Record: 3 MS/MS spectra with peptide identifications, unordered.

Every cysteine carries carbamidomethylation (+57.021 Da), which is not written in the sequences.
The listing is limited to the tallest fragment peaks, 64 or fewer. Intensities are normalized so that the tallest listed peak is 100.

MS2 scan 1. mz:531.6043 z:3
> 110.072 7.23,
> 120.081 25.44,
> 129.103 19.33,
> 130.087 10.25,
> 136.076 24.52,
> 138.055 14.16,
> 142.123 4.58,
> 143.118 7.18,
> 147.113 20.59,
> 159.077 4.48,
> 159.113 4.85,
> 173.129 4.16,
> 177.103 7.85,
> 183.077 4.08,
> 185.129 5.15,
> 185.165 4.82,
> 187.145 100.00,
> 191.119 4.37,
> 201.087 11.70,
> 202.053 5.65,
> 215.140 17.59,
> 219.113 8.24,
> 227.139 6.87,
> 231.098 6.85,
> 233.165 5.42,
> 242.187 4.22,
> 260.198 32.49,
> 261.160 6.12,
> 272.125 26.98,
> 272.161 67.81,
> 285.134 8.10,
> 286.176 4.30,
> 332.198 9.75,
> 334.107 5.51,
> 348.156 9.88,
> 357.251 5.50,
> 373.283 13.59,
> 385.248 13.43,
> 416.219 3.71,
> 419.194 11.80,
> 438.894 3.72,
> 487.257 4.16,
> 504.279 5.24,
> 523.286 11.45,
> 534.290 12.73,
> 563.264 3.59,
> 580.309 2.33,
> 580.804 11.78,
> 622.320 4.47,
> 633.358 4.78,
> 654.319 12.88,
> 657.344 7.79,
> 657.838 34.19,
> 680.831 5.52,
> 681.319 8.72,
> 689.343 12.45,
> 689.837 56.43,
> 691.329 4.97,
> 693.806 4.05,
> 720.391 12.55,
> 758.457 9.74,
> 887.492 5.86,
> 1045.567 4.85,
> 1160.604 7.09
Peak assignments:
147.113: y1
758.457: y7
887.492: y8
1045.567: y10
523.286: y10^2
1160.604: y11
580.804: y11^2
654.319: y12^2
689.837: y13^2
215.140: b2
286.176: b3
129.103: y1-H2O
130.087: y1-NH3
622.320: y12-CH4SO^2
657.838: y13-CH4SO^2
680.831: y13-H2O^2
681.319: y13-NH3^2
187.145: a2
334.107: internal AM(+15.99)D
Top candidate: TIAM(+15.99)DGTEGLVRGQ(+0.98)K (90%)
Intensity explained: 43%
Organism: Mus musculus

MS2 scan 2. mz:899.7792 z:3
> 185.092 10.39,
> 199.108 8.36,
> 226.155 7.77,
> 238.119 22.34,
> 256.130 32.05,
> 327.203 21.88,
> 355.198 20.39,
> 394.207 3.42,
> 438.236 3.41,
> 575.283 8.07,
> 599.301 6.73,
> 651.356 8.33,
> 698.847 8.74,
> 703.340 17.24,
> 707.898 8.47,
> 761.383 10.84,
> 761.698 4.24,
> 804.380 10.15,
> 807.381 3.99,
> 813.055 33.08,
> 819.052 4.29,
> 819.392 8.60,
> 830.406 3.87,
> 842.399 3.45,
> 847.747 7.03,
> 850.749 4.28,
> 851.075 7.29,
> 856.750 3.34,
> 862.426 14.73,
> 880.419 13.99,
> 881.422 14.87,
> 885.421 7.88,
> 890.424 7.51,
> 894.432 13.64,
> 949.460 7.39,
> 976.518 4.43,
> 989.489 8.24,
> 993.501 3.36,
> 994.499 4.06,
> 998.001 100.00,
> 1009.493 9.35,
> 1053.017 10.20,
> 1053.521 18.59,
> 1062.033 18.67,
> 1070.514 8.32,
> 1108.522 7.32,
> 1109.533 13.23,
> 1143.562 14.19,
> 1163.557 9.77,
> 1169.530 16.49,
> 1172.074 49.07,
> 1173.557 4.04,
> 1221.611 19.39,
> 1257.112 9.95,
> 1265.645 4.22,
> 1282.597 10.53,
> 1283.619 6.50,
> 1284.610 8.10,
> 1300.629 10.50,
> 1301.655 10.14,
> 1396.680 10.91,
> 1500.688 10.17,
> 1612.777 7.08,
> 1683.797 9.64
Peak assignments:
1265.645: y11
1396.680: y12
698.847: y12^2
1612.777: y14
1683.797: y15
842.399: y15^2
949.460: y17^2
998.001: y18^2
1062.033: y19^2
1143.562: y20^2
1172.074: y21^2
1221.611: y22^2
1257.112: y23^2
1300.629: y24^2
185.092: b2
256.130: b3
355.198: b4
575.283: b6
703.340: b7
1301.655: b13
890.424: y16-NH3^2
989.489: y18-NH3^2
1053.017: y19-H2O^2
1053.521: y19-NH3^2
1163.557: y21-NH3^2
238.119: b3-H2O
394.207: b5-H2O
1283.619: b13-H2O
1284.610: b13-NH3
327.203: a4
199.108: internal PT
599.301: internal PTLATD
Top candidate: PSAVGYQPTLATDMGTMQERITTTK (99%)
Intensity explained: 64%
Organism: Mus musculus

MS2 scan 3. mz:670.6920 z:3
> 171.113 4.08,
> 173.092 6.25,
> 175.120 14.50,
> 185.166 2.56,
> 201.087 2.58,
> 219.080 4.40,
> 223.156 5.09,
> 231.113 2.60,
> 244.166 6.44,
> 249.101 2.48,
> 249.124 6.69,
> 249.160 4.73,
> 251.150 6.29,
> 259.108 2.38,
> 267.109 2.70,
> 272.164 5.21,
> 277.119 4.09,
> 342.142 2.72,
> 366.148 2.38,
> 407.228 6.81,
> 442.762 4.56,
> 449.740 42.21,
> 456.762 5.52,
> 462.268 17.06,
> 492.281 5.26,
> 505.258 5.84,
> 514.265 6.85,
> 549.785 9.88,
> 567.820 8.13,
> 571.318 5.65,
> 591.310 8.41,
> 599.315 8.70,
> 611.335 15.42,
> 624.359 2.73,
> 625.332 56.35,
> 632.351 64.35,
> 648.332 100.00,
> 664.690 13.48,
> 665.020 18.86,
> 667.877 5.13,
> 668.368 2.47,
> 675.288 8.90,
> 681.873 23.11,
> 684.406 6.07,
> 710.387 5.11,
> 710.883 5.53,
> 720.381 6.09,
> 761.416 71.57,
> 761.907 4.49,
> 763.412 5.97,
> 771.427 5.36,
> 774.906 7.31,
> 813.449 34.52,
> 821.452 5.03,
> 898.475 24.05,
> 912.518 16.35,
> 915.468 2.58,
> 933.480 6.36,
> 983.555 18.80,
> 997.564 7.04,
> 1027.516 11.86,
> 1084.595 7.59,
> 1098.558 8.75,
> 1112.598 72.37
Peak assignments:
175.120: y1
462.268: y4
591.310: y5
648.332: y6
761.416: y7
898.475: y8
449.740: y8^2
1027.516: y9
514.265: y9^2
1098.558: y10
549.785: y10^2
599.315: y11^2
720.381: y13^2
632.351: y17^3
571.318: b5
684.406: b6
813.449: b7
407.228: b7^2
912.518: b8
456.762: b8^2
983.555: b9
492.281: b9^2
1112.598: b10
625.332: b11^2
681.873: b12^2
710.387: b13^2
774.906: b14^2
505.258: y9-H2O^2
342.142: b3-NH3
664.690: prec-H2O^3
665.020: prec-NH3^3
171.113: internal VA
173.092: internal AQ(+0.98)-CO
201.087: internal AQ(+0.98)
223.156: internal HL-CO
251.150: internal HL
267.109: internal Q(+0.98)H
710.883: b13^2 iso1
Top candidate: DSRLVLEVAQ(+0.98)HLGESTVR (99%)
Intensity explained: 84%
Organism: Mus musculus

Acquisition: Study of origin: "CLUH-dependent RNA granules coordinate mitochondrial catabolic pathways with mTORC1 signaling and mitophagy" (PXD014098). Sample species: Mus musculus. The sample: material: primary hepatocytes; genotype: liver-specific Cluh knockout. Digested with trypsin. Acquisition details: instrument Q Exactive, fragmentation HCD.